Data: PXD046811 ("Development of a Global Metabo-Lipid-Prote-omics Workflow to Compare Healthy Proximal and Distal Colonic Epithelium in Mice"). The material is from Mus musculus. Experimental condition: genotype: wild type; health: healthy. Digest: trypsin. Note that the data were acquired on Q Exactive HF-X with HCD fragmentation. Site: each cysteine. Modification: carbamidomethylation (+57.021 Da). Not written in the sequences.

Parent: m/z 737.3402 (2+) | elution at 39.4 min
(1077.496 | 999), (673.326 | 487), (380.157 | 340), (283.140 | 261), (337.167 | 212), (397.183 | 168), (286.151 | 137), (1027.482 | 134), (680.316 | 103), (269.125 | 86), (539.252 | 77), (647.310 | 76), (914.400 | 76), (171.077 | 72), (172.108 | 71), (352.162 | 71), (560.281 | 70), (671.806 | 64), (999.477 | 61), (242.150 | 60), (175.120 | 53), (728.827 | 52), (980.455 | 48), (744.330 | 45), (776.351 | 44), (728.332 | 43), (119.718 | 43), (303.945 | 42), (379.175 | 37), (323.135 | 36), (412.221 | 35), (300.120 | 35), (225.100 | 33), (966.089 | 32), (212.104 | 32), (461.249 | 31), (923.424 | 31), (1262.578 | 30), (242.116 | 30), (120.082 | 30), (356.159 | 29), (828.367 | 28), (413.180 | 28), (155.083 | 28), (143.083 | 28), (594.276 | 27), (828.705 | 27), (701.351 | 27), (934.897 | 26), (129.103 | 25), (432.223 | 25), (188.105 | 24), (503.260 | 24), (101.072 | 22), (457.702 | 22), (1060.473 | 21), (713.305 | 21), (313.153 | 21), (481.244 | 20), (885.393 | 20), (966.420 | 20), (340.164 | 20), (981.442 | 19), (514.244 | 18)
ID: GGPGQPGFEGEQGTR
P(correct): 99%
Competing matches: -
Modifications: none
Formula: C61H92N20O23
Monoisotopic mass: 1472.6644 Da
Mass error: +1.0 ppm
Backbone bonds with an ion: 10 of 14
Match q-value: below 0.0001
From protein: Collagen alpha-3(VI) chain (Col6a3, E9PWQ3)
Location: 2210-2224
Organism: Mus musculus
Precursor neutral mass: 1472.666 Da
Peak assignments:
y10	1077.50
b5-NH3	380.16
int. PGQ	283.14
b5	397.18
y13++	680.32
b4	269.13
y10++	539.25
y6	647.31
y13-NH3++	671.81
y1	175.12
precursor-NH3++	728.83
y9	980.46
y7	776.35
precursor-H2O++	728.33
b5-H2O	379.18
b3	212.10
y4	461.25
y8	923.42
y12	1262.58
F immonium	120.08
int. GP	155.08
y11-H2O++	594.28
Q immonium	101.07
y10-NH3	1060.47
int. GPGQ	340.16